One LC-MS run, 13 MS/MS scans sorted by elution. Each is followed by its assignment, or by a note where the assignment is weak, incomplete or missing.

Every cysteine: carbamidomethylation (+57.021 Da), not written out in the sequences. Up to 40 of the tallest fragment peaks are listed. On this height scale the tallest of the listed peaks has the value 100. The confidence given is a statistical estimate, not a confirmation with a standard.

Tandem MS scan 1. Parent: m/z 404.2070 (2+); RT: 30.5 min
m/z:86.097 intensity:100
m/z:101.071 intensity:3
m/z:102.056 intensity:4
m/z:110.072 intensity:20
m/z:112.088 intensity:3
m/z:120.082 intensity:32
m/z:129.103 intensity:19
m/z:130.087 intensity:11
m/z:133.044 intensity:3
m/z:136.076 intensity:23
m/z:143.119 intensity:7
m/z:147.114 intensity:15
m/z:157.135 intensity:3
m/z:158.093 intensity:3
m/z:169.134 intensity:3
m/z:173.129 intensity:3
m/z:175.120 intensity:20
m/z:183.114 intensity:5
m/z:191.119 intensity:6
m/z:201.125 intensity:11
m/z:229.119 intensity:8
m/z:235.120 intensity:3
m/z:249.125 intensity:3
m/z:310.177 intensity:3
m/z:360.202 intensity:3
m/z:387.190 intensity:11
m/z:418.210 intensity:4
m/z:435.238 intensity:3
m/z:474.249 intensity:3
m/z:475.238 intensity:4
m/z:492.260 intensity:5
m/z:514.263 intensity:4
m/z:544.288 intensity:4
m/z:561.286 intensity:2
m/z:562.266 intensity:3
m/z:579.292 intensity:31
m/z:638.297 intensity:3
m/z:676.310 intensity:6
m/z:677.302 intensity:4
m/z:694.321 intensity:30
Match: IDSGPYR (confidence 0.95)
Share of listed intensity explained: 60%
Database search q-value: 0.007
What each peak is: 175.120 y1; 435.238 y3; 492.260 y4; 579.292 y5; 694.321 y6; 229.119 b2; 158.093 y1-17; 418.210 y3-17; 474.249 y4-18; 475.238 y4-17; 561.286 y5-18; 562.266 y5-17; 676.310 y6-18; 201.125 a2; 86.097 immonium L/I; 112.088 immonium R-17; 136.076 immonium Y

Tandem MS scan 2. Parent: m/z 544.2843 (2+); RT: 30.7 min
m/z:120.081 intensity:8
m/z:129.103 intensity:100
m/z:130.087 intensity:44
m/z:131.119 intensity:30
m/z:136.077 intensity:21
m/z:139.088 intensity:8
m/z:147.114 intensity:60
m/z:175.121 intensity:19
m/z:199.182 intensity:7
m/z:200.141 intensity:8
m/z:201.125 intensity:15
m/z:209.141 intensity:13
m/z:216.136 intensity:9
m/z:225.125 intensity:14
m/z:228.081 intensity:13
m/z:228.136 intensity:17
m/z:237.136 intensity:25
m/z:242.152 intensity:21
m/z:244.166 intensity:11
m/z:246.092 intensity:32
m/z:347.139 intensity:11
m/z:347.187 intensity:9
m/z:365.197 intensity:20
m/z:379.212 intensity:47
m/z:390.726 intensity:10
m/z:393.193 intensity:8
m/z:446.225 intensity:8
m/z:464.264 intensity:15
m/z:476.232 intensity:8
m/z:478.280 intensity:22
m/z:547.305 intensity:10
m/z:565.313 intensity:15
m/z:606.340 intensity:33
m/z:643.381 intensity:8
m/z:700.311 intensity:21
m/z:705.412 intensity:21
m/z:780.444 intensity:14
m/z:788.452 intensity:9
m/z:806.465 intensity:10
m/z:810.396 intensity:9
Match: AGLHVNFSDK (confidence 0.65)
What each peak is: 147.114 y1; 242.152 b3; 379.212 b4; 478.280 b5; 129.103 y1-18; 130.087 y1-17; 464.264 int LHVN; 120.081 immonium F

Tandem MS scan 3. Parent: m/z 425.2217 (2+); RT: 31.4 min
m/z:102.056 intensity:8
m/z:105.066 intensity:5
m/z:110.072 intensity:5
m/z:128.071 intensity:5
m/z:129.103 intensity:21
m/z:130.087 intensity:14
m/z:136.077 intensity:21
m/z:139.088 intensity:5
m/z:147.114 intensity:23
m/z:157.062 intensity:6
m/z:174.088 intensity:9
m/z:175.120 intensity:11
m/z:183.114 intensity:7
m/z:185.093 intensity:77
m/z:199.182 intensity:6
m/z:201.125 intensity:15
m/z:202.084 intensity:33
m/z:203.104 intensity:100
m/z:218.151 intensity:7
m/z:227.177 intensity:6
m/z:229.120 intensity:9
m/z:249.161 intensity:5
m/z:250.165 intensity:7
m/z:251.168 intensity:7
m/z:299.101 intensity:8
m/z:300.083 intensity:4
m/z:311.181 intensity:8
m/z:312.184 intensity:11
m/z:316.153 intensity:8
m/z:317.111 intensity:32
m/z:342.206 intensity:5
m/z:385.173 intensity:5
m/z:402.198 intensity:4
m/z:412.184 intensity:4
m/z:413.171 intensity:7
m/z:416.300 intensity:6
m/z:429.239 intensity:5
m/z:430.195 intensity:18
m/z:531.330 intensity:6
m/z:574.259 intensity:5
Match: no peptide assigned

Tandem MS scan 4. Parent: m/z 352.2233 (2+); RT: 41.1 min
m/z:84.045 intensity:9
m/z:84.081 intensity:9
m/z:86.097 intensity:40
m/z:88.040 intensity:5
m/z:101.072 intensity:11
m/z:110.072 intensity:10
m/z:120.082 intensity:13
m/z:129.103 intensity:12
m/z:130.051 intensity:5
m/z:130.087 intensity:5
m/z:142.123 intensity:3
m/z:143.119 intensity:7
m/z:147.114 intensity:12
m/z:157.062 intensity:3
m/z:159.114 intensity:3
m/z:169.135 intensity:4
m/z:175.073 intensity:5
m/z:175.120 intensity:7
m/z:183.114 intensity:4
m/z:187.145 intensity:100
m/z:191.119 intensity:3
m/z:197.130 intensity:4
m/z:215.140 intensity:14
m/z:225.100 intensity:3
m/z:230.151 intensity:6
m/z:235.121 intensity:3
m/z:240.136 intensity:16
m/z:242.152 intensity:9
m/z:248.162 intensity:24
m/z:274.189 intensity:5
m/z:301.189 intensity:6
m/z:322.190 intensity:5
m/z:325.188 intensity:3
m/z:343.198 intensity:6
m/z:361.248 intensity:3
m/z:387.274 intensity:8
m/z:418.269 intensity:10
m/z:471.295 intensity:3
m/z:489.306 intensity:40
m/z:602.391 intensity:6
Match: TLAGLTK (confidence 0.95)
Share of listed intensity explained: 69%
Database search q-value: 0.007
What each peak is: 147.114 y1; 248.162 y2; 361.248 y3; 418.269 y4; 489.306 y5; 602.391 y6; 215.140 b2; 343.198 b4; 129.103 y1-18; 130.087 y1-17; 230.151 y2-18; 471.295 y5-18; 197.130 b2-18; 325.188 b4-18; 187.145 a2; 242.152 int LAG; 84.081 immonium K-17; 86.097 immonium L/I

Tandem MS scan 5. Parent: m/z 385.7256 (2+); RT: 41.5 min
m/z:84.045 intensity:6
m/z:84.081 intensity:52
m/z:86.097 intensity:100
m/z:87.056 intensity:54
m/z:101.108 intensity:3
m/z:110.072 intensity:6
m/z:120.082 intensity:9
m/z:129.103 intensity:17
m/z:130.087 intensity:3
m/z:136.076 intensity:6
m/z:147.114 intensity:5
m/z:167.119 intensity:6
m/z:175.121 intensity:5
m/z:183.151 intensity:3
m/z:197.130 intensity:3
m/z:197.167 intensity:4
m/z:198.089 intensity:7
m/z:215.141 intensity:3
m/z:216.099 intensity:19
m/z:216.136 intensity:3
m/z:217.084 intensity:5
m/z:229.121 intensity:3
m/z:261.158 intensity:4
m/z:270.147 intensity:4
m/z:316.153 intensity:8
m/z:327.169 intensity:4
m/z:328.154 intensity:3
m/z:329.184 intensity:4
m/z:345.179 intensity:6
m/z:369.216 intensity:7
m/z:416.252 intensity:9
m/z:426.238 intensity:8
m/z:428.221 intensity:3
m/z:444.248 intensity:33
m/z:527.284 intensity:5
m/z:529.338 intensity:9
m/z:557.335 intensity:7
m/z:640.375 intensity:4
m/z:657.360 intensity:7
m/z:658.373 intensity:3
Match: KPAETPK (confidence 0.40)
What each peak is: 147.114 y1; 426.238 b4; 527.284 b5; 129.103 y1-18; 130.087 y1-17; 229.121 y4-17^2; 101.108 a1; 84.045 immonium E-18; 84.081 immonium K-17

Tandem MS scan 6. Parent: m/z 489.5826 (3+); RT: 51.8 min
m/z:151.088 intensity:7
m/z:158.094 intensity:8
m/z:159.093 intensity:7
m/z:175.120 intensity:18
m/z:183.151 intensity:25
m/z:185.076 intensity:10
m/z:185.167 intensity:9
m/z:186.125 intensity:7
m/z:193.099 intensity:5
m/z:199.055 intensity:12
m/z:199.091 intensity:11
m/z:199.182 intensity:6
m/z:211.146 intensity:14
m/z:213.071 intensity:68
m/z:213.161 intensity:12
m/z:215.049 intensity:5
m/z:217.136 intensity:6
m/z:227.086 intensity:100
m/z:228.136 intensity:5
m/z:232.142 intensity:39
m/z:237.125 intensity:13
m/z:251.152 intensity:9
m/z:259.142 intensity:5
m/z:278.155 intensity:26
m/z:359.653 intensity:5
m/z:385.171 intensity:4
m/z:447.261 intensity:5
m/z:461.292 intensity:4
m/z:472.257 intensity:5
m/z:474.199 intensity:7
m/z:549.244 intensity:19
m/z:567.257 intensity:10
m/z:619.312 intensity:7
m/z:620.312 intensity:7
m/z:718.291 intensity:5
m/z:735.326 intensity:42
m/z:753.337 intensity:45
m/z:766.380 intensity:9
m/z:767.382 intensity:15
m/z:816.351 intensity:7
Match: unassigned

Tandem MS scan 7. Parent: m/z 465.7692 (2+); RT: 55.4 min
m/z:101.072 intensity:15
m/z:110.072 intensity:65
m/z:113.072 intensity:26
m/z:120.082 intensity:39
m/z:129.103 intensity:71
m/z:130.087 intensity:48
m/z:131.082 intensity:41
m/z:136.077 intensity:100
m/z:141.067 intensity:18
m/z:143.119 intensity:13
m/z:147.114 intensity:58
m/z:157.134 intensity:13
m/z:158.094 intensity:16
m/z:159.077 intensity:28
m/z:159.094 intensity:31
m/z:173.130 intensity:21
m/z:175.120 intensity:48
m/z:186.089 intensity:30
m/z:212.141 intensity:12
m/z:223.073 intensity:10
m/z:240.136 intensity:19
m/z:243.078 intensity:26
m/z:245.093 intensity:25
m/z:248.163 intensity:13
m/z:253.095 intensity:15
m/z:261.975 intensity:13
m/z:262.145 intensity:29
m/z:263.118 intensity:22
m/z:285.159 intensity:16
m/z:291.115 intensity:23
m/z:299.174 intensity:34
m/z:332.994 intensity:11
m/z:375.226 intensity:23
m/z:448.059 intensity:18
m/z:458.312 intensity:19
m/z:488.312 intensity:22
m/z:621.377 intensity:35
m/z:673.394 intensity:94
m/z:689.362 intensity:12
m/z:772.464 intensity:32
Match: GTVGQLLDK (confidence 0.98)
Share of listed intensity explained: 46%
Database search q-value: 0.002
What each peak is: 147.114 y1; 262.145 y2; 375.226 y3; 488.312 y4; 673.394 y6; 772.464 y7; 159.077 b2; 129.103 y1-18; 130.087 y1-17; 141.067 b2-18; 240.136 b3-18; 131.082 a2; 285.159 int VGQ; 299.174 int GQL; 101.072 immonium Q

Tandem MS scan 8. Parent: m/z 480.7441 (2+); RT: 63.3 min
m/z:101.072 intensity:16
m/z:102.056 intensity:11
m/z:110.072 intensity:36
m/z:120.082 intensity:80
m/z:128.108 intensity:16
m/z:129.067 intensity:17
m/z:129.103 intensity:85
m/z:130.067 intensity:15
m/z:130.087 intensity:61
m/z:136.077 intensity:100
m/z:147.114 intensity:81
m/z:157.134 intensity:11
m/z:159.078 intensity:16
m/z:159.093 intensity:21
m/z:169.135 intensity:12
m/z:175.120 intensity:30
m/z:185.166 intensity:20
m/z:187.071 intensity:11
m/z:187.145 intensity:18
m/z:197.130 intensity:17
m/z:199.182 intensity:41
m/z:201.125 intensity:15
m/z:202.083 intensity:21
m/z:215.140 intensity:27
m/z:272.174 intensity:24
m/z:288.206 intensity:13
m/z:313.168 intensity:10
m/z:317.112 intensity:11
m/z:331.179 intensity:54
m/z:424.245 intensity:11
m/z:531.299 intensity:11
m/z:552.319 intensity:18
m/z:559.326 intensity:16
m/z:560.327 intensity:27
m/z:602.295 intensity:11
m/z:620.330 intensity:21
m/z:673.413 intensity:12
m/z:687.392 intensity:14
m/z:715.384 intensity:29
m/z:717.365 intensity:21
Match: not identified

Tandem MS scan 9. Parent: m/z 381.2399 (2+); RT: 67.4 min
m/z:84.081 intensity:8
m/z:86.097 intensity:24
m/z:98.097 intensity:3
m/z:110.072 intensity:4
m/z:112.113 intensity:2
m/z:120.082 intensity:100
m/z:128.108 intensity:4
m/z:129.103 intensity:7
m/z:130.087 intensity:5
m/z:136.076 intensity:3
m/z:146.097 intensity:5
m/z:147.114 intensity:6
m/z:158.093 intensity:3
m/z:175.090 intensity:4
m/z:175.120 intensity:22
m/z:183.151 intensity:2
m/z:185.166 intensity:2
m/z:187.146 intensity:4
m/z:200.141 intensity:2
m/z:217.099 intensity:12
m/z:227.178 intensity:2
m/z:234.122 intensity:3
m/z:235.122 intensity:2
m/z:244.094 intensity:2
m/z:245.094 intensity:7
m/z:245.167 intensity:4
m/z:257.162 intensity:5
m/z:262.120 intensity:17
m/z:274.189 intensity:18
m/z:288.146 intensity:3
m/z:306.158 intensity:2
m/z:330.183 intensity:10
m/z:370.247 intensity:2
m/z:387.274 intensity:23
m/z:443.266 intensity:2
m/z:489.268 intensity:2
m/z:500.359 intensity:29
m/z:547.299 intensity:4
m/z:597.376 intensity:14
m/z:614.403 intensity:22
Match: unassigned

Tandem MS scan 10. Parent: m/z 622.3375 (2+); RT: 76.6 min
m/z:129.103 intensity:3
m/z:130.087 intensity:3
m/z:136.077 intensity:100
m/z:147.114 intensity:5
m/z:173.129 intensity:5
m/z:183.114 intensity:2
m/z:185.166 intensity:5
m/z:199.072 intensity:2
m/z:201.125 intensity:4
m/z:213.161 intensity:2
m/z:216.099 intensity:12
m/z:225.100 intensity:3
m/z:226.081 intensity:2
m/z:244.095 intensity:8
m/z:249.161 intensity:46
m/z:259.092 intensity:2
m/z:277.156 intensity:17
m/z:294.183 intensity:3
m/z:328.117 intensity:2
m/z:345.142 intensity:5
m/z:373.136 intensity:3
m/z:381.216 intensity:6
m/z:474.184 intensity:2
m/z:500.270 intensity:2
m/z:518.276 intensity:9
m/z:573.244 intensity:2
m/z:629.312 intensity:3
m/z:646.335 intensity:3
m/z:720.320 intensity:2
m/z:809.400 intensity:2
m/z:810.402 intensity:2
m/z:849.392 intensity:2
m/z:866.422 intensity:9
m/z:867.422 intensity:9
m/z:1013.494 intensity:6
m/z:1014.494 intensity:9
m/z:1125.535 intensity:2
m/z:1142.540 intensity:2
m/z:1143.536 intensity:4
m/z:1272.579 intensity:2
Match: unassigned
Part of the spectrum fits: YLVTNEEFGYQHSFK/3 at m/z 621.30, with 147.114 y1; 277.156 b2; 294.183 y2; 381.216 y3; 518.276 y4; 646.335 y5; 809.400 y6; 866.422 y7

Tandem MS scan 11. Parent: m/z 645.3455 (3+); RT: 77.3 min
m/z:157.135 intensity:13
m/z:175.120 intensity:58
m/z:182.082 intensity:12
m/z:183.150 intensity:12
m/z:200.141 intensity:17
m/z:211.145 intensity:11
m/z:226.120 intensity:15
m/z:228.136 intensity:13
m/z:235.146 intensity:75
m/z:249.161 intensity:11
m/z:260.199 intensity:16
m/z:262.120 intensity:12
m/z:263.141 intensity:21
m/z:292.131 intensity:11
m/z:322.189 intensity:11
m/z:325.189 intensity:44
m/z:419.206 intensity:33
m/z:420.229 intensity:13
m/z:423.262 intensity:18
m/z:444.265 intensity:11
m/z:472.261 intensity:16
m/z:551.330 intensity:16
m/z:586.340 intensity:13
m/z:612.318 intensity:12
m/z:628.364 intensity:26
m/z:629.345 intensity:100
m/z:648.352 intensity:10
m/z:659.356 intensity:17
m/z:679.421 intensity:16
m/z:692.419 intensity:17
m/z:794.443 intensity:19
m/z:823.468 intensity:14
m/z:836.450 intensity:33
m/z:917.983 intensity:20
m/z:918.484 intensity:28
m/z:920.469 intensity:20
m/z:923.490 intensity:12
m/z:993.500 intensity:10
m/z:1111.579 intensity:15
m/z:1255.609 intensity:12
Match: not identified

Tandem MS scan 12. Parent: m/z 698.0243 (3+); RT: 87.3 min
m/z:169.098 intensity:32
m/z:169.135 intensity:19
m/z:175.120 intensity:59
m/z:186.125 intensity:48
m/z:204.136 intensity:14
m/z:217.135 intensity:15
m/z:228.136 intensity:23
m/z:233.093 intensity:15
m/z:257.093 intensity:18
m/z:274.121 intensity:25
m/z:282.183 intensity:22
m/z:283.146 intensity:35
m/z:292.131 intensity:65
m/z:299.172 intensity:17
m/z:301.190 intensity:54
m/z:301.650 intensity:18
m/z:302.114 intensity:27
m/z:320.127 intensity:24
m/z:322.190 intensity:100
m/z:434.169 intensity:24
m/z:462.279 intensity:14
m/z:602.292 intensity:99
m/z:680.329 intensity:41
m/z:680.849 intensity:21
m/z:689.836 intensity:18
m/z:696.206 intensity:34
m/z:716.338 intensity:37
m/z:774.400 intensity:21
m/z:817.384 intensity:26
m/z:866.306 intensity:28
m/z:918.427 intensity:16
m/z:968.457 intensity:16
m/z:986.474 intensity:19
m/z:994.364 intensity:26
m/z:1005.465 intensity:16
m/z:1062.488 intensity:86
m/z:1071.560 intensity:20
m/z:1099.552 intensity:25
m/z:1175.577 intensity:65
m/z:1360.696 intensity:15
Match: no peptide assigned

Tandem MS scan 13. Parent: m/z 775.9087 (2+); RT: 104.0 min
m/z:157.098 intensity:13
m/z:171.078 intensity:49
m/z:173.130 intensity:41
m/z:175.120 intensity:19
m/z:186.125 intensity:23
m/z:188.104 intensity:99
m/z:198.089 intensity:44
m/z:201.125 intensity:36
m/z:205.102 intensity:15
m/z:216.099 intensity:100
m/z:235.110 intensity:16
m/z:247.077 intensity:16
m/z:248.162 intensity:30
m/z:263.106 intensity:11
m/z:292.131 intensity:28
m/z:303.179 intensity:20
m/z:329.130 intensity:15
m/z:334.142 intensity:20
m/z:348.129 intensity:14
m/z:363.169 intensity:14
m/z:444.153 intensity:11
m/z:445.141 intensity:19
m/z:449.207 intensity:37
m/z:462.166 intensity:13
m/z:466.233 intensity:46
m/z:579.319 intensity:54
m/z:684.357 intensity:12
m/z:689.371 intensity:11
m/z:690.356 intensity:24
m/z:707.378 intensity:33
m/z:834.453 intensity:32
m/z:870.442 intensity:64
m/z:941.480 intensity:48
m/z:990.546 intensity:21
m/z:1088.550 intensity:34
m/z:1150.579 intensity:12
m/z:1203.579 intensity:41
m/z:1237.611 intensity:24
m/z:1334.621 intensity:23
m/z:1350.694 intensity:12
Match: TVLSCGVGLVFDGAR (confidence 0.98)
Share of listed intensity explained: 18%
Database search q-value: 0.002
What each peak is: 175.120 y1; 303.179 y3; 834.453 y8; 990.546 y10; 1150.579 y11; 1237.611 y12; 1350.694 y13; 201.125 b2; 173.130 a2

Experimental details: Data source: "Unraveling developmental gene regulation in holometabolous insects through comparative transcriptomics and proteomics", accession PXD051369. In terms of species, the sample is from Bombyx mori. Digestion was done with trypsin. Tandem mass spectra were obtained on Orbitrap Exploris 480 by means of HCD fragmentation.